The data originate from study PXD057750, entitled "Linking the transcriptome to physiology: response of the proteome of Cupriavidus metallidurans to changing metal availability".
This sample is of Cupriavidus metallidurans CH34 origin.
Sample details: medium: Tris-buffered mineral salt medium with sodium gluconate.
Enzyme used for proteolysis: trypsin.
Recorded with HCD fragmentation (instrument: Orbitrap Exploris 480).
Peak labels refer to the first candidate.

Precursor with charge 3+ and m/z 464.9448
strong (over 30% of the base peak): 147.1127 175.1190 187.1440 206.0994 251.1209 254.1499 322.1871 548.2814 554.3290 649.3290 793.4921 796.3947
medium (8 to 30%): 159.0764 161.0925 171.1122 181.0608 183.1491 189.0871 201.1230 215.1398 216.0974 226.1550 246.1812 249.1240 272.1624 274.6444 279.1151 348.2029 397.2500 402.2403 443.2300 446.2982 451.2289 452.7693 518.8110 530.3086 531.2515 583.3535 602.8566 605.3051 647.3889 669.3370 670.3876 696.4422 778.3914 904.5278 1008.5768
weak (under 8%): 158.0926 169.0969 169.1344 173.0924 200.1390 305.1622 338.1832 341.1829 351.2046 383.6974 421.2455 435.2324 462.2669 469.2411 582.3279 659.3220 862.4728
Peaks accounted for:
147.1127 → y1+
246.1812 → y2+
446.2982 → y4+
583.3535 → y5+
696.4422 → y6+
793.4921 → y7+
397.2500 → y7++
1008.5768 → y9+
171.1122 → b2+
272.1624 → b3+
215.1398 → y4-NH3++
904.5278 → y8-NH3+
452.7693 → y8-NH3++
602.8566 → y11-H2O++
254.1499 → b3-H2O+
582.3279 → b6-H2O+
338.1832 → int(IHS)
348.2029 → int(PIH)
435.2324 → int(PIHS)
647.3889 → int(PIHSLV)
Shortlist:
#1 LGTLSQPIHSLVK | 99%
PTMs: none | Chemical formula: C63H109N17O18 | Monoisotopic mass: 1391.8136 Da | Explained intensity: 31% | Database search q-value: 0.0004 | Protein's organism: Cupriavidus metallidurans | Precursor neutral mass: 1391.813 Da | Order not shown by the fragments: L1-G2, S5-Q6, S10-L11